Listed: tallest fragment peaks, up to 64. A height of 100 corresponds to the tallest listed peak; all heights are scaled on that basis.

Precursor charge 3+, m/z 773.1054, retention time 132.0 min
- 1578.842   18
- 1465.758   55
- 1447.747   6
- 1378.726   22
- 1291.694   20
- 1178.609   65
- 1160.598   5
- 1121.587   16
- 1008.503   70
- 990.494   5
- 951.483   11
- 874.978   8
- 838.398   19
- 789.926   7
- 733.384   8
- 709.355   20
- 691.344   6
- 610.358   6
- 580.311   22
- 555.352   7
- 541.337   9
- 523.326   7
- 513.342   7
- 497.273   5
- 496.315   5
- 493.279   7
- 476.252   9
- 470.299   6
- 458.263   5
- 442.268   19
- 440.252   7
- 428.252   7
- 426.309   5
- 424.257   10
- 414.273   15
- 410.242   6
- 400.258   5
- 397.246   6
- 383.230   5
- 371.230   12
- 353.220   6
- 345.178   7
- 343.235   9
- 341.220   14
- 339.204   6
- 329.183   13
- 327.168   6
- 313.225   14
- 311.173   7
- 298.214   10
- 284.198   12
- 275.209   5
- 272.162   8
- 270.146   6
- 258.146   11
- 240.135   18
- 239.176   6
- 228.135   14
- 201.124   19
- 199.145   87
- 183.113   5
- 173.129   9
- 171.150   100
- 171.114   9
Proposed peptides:
  VVVTGLGLISSLGIGLEESW[+31.9898]KK (strong, 90%)
PTMs: dioxidation on W20
Calculated mass: 2316.2941 Da
Explained intensity: 78%
From protein: 3-oxoacyl-[acyl-carrier-protein] synthase 2 (fabF, D5RC74)
Protein positions: 4-25
Organism: Fusobacterium nucleatum
Order not fixed by the main ion series: T4-L6, G7-L8
Matched peaks: internal GL at 171.114; a(2) at 171.150; internal VT-CO at 173.129; internal VT-H2O at 183.113; b(2) at 199.145; internal VT at 201.124; internal GLG at 228.135; internal VTG-H2O at 240.135; internal VTG at 258.146; internal TGL at 272.162; y(2) at 275.209; internal LGL at 284.198; b(3) at 298.214; internal TGLG at 329.183; internal GLGL at 341.220; internal SSLG at 345.178; internal VTGL at 371.230; y(3) at 493.279; y(4) at 580.311; y(5)-H2O at 691.344; y(5) at 709.355; y(13)^2+ at 733.384; y(14)^2+ at 789.926; y(6) at 838.398; y(16)^2+ at 874.978; y(7) at 951.483; y(8)-H2O at 990.494; y(8) at 1008.503; y(9) at 1121.587; y(10)-H2O at 1160.598; y(10) at 1178.609; y(11) at 1291.694; y(12) at 1378.726; y(13)-H2O at 1447.747; y(13) at 1465.758; y(14) at 1578.842

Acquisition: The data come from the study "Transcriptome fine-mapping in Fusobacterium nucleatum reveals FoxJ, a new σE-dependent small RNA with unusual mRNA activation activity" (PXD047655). The sample under study is from Fusobacterium nucleatum subsp. nucleatum ATCC 23726. The study maps transcript 5' and 3' ends in Fusobacterium nucleatum and characterises FoxJ, a sigma E-dependent small RNA. Proteomics compared cells overexpressing FoxJ from a plasmid with empty-plasmid controls, by analysis of an excised SDS gel band and by label-free total proteome analysis. Conditions of this sample: strain: ATCC 23726; material: cells; genome: NZ_CP028109.1. The peptides result from digestion with trypsin. Spectra were acquired by HCD fragmentation; the instrument was Orbitrap Fusion.